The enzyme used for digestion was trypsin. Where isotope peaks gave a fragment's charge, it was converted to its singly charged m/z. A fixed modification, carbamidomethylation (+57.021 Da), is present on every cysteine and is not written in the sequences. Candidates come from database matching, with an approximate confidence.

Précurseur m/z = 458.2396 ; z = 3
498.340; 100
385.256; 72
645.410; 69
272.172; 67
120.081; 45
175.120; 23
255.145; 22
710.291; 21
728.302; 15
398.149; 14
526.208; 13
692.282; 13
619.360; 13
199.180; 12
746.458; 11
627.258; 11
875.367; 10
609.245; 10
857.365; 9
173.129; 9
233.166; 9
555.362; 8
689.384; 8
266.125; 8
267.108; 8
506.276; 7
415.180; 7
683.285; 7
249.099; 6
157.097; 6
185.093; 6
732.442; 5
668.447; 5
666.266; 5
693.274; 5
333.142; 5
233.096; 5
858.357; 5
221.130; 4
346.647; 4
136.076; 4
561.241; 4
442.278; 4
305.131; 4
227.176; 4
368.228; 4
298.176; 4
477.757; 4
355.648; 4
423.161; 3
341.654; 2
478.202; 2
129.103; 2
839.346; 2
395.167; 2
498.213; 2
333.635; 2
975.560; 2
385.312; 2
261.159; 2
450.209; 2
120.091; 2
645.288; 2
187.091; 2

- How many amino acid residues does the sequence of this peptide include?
  It has 11 residues.

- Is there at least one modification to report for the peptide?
  Negative.

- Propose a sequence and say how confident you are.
  #1 MEHQTTFIIPR [99%]

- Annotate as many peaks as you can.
    498.34 y_4
  385.26 y_3
  645.41 y_5
  272.17 y_2
  120.08 imm. F
  175.12 y_1
  255.15 y_2-NH3
  710.29 b_6-H2O
  728.30 b_6
  398.15 b_3
  526.21 b_4
  199.18 internal-II-CO
  746.46 y_6
  627.26 b_5
  875.37 b_7
  609.25 b_5-H2O
  857.37 b_7-H2O
  233.17 internal-FI-CO
  266.13 internal-HQ
  267.11 internal-EH
  249.10 internal-EH-H2O
  233.10 a_2
  858.36 b_7-NH3
  305.13 b_5-H2O++
  227.18 internal-II
  368.23 y_3-NH3
  355.65 b_6-H2O++
  395.17 internal-EHQ
  498.21 a_4
  975.56 y_8
  261.16 internal-FI

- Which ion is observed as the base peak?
  Assignment for m/z 498.340: y_4, i.e. the last 4 residues (IIPR), charge 1+.